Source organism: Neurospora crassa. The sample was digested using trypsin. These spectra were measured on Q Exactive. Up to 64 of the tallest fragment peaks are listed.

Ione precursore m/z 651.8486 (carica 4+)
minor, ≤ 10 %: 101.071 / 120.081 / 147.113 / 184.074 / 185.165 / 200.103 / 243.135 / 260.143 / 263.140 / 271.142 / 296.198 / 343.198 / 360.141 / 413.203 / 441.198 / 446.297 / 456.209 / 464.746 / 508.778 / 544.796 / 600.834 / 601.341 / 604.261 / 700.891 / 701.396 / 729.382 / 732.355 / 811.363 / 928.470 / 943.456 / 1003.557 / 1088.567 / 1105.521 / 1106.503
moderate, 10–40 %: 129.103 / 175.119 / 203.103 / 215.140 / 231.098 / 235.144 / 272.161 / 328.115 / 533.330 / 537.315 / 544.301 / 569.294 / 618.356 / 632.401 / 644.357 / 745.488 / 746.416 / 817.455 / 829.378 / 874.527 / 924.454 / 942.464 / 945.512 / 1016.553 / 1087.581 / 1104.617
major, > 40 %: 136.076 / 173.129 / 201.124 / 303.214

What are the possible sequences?
  ELMKPDDIYVLSLAAQAQSLDKR - confident

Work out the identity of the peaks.
101.071 Q immonium, 136.076 Y immonium, 173.129 int. LS-CO, 175.119 y1, 200.103 int. AQ, 201.124 int. LS, 215.140 a2, 235.144 int. YV-CO, 243.135 b2, 260.143 int. MK, 263.140 int. YV, 271.142 int. AAQ, 272.161 int. SLA, 303.214 y2, 328.115 int. PDD, 343.198 int. SLAA, 441.198 int. PDDI, 456.209 int. KPDD, 464.746 y8-NH3^2, 508.778 y9^2, 544.301 y10^2, 600.834 y11^2, 601.341 y5-NH3, 604.261 int. PDDIY, 618.356 y5, 644.357 y12^2, 700.891 y13^2, 701.396 y13^2+i, 729.382 y6-NH3, 746.416 y6, 811.363 b7-H2O, 817.455 y7, 829.378 b7, 924.454 b8-H2O, 928.470 y8-NH3, 942.464 b8, 945.512 y8, 1016.553 y9, 1087.581 y10, 1105.521 b9

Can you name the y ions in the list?
y1, y2, y5, y6, y7, y8, y9, y10, y11, y12 and y13.

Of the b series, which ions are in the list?
b2, b7, b8 and b9.

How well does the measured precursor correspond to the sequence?
The deviation from the calculated m/z of 651.8480 is +0.9 ppm.

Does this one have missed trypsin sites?
1, namely after K22.